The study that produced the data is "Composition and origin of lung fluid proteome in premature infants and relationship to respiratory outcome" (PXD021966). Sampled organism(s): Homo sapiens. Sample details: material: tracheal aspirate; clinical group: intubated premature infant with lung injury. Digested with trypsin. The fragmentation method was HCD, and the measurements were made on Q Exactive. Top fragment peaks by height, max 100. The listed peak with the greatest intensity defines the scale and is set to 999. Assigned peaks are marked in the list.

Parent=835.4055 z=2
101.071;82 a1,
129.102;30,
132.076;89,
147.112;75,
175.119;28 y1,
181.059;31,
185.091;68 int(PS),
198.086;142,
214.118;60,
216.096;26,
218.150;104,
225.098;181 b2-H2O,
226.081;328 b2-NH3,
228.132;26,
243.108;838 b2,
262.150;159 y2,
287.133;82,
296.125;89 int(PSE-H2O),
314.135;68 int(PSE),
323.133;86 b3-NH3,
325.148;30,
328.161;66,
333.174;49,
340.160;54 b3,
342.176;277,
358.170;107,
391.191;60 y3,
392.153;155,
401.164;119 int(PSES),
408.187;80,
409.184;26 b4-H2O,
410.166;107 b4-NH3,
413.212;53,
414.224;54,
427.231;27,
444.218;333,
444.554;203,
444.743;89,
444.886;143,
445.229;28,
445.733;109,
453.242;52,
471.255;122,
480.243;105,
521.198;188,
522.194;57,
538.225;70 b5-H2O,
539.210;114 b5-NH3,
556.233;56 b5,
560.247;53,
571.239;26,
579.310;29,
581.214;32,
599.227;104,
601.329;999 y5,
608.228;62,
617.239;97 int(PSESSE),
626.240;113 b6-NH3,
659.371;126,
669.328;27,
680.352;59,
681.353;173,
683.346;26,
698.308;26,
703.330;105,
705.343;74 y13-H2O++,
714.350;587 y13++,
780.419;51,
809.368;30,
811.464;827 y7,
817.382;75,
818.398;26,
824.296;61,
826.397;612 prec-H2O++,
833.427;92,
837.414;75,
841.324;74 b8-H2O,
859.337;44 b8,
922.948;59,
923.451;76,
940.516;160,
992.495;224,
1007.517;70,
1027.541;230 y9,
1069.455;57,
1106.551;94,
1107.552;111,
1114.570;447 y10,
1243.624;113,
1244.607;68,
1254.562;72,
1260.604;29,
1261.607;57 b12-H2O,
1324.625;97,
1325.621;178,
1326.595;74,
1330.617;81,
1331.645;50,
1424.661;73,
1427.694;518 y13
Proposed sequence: QNPSESSEPIPLESR, 0.99
Calculated mass: 1668.7955 Da; Intensity explained: 55%; From protein: Alpha-S1-casein (CSN1S1, P47710); Protein positions: 28-42; Specificity: one end was not made by the enzyme